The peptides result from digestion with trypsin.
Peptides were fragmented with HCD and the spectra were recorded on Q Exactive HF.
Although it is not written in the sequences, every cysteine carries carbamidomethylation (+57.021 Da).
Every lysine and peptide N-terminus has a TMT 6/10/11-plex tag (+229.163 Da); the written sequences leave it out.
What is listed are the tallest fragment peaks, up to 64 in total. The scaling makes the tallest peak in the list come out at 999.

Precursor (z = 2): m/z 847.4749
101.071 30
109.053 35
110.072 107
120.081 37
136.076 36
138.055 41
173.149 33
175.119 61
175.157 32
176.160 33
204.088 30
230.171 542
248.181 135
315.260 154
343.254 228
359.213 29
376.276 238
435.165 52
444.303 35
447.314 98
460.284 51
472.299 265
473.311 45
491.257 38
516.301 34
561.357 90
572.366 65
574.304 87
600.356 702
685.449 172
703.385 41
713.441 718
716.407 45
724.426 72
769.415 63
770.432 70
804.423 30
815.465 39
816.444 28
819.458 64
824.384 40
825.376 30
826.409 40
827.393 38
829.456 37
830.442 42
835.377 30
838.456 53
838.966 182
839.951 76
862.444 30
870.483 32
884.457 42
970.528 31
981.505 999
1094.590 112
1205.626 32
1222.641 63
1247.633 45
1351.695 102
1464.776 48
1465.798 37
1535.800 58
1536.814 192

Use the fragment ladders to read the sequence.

The 2+ precursor at m/z 847.4749 corresponds to a neutral mass of 1692.935 Da.

Beginning at water plus a proton (19.018), read the y ions from the C-terminus:
y1 376.276: +357.258 = K(+229.16)
y2 447.314: +71.038 = A
y3 561.357: +114.043 = N
y4 724.426: +163.069 = Y
y5 884.457: +160.031 = C(+57.02)
y6 981.505: +97.048 = P
y7 1094.590: +113.085 = L/I
y8 1222.641: +128.051 = Q
y9 1351.695: +129.054 = E
Going from the last y ion to the whole peptide (MH+): 342.25 = L/I with the terminal +229.16

b series read N-terminus first; origin at a proton (1.007):
b1 343.254: +342.247 = L/I with the terminal +229.16
b2 472.299: +129.045 = E
b3 600.356: +128.057 = Q
b4 713.441: +113.085 = L/I
b6 970.528: +257.087 = tentatively C(+57.02) + P, or E + Q, order unknown
b8 1247.633: +277.105 = tentatively N + Y, order unknown
Delta mass, final b ion to full peptide (MH+ minus water): 428.30 = tentatively A + K(+229.16), order unknown

IEQIPCYNAK, calculated mass 1692.927 Da, is the peptide that was matched. Telling L from I takes more than these masses.

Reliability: almost certain
Annotated peaks: 376.276 [y1] | 447.314 [y2] | 561.357 [y3] | 724.426 [y4] | 884.457 [y5] | 981.505 [y6] | 491.257 [y6++] | 1094.590 [y7] | 1222.641 [y8] | 1351.695 [y9] | 343.254 [b1] | 472.299 [b2] | 600.356 [b3] | 713.441 [b4] | 970.528 [b6] | 1247.633 [b8] | 1205.626 [y8-NH3] | 315.260 [a1] | 444.303 [a2] | 572.366 [a3] | 685.449 [a4] | 838.966 [p-NH3++] | 101.071 [imm(Q)] | 136.076 [imm(Y)] | 230.171 [cleaved tag]